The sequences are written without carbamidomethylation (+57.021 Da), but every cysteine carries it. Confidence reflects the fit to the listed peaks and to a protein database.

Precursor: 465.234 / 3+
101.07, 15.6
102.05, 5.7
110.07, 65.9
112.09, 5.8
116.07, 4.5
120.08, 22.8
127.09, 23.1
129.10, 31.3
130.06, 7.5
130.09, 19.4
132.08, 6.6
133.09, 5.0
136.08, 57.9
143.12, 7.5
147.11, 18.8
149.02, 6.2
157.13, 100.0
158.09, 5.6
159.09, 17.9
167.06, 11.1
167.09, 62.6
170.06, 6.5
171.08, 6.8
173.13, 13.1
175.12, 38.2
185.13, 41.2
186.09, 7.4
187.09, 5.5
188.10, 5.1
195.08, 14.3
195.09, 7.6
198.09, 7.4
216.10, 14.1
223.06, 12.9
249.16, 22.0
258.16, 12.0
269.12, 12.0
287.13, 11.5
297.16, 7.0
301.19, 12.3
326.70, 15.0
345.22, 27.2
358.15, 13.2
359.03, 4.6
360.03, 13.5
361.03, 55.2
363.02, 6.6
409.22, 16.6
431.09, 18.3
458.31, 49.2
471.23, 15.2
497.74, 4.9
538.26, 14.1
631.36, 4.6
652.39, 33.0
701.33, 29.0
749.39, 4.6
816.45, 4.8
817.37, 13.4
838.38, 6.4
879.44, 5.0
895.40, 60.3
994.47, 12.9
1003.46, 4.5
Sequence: IANTVGHYEAYR
Estimated probability: 0.99
PTMs: none; Theoretical neutral mass: 1392.6786 Da; Explained intensity: 42%; Cleavages seen: 8 of 11
Peak assignments: [(102.05, "imm. E"), (110.07, "imm. H"), (112.09, "imm. R-NH3"), (136.08, "imm. Y"), (157.13, "a2+"), (158.09, "y1-NH3+"), (175.12, "y1+"), (185.13, "b2+"), (269.12, "int(ANT-H2O)"), (287.13, "int(ANT)"), (358.15, "int(GHY)"), (409.22, "y3+"), (497.74, "y8++"), (538.26, "y4+"), (701.33, "y5+"), (838.38, "y6+"), (895.40, "y7+"), (994.47, "y8+")]

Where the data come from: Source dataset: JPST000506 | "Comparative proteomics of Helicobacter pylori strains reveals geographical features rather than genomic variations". Sample conditions: organism: Helicobacter pylori. Proteins were subjected to digestion with trypsin.